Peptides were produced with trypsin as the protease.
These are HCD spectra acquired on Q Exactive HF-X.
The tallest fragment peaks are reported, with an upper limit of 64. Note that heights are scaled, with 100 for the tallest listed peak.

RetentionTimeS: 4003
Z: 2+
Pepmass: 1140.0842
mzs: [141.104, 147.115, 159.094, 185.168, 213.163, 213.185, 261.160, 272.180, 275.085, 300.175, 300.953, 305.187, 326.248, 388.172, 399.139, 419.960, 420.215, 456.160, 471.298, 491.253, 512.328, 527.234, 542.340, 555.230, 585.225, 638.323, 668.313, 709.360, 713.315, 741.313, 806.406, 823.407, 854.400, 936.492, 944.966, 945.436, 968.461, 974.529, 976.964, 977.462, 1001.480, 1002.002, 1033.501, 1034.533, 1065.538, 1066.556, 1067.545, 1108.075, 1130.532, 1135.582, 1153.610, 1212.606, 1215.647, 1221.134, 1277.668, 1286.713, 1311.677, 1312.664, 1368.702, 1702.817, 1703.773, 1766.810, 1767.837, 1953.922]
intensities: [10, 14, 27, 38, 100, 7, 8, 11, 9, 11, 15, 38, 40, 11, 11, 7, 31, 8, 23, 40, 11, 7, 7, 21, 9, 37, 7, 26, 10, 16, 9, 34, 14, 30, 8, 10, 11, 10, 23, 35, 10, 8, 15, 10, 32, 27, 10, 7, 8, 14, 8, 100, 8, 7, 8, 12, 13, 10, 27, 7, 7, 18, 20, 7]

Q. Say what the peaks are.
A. 147.115 y1 +K; 305.187 y3 +GT; 420.215 y4 +D; 491.253 y5 +A; 638.323 y6 +F; 709.360 y7 +A; 823.407 y8 +N; 936.492 y9 +L; 1065.538 y10 +E; 1212.606 y11 +F; 1311.677 y12 +V; 1368.702 y13 +G; 213.163 b2 +LV; 326.248 b3 +I; 512.328 b4 +W; 968.461 y18-18^2+; 185.168 a2; 272.180 int. IW-28; 300.175 int. IW; 159.094 imm. W

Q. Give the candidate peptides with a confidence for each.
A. LVIWNGPMGVFELNAFADGTK
Probability correct: 90%
Close rivals: -

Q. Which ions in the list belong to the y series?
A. y1, y3, y4, y5, y6, y7, y8, y9, y10, y11, y12 and y13.

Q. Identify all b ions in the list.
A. b2, b3 and b4.

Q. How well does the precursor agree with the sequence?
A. From the calculated m/z, 1140.0801, an error of +3.6 ppm follows.